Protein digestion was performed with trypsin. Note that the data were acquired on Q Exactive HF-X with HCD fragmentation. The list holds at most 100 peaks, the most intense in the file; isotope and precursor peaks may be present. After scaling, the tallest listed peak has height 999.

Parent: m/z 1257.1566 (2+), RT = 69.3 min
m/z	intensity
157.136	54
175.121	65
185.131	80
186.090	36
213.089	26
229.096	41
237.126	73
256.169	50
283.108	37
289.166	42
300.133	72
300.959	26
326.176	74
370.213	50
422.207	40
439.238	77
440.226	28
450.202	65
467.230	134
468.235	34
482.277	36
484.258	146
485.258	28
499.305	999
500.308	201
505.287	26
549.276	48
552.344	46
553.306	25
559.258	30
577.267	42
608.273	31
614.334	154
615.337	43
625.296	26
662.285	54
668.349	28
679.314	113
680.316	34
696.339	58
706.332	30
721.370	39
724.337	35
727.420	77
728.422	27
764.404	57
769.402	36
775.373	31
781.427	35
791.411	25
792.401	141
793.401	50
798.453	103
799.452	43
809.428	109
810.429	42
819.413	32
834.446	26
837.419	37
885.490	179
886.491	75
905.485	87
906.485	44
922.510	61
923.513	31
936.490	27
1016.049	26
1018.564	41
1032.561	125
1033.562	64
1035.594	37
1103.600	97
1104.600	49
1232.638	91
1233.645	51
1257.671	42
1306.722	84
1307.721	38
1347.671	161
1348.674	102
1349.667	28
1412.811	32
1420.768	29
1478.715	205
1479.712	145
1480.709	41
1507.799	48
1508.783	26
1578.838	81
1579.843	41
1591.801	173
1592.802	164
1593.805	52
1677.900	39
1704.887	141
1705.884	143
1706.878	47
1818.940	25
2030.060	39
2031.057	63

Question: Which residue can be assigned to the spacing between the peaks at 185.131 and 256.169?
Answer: A difference of 71.038 is observed; it matches alanine (A), residue mass 71.037.

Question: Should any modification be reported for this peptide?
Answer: Nope.

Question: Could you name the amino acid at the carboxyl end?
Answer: The residue is arginine (R).

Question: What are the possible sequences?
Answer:
1. ALANNPDILLMDEAFSALDPLNR: almost certain, 99%

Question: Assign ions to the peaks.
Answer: 499.305 [y4] | 1478.715 [y13] | 500.308 [y4 M+1] | 885.490 [y8] | 1591.801 [y14] | 1592.802 [y14 M+1] | 1347.671 [y12] | 614.334 [y5] | 484.258 [b5] | 1479.712 [y13 M+1] | 1705.884 [y15 M+1] | 792.401 [b8-NH3] | 1704.887 [y15] | 467.230 [b5-NH3] | 1032.561 [y9] | 679.314 [b7-NH3] | 809.428 [b8] | 798.453 [y7] | 1348.674 [y12 M+1] | 1103.600 [y10] | 1232.638 [y11] | 905.485 [b9-NH3] | 185.131 [b2] | 727.420 [y6] | 886.491 [y8 M+1] | 326.176 [int. PDI] | 300.133 [int. ANN] | 175.121 [y1] | 1033.562 [y9 M+1] | 2031.057 [y18 M+1] | 922.510 [b9] | 696.339 [b7] | 157.136 [a2] | 1593.805 [y14 M+2] | 1233.645 [y11 M+1] | 793.401 [b8-NH3 M+1] | 256.169 [b3] | 370.213 [b4] | 1104.600 [y10 M+1] | 1706.878 [y15 M+2] | 552.344 [int. PDILL] | 906.485 [b9-NH3 M+1] | 799.452 [y7 M+1] | 615.337 [y5 M+1] | 810.429 [b8 M+1] | 289.166 [y2] | 1018.564 [b10-NH3] | 229.096 [int. NN] | 1480.709 [y13 M+2] | 2030.060 [y18] | 1035.594 [b10] | 186.090 [int. AN] | 482.277 [y4-NH3] | 781.427 [y7-NH3] | 680.316 [b7-NH3 M+1] | 468.235 [b5-NH3 M+1] | 923.513 [b9 M+1] | 1349.667 [y12 M+2] | 485.258 [b5 M+1] | 668.349 [a7] | 728.422 [y6 M+1] | 213.089 [int. PD] | 791.411 [b8-H2O]

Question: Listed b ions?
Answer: b2, b3, b4, b5, b7, b8, b9 and b10.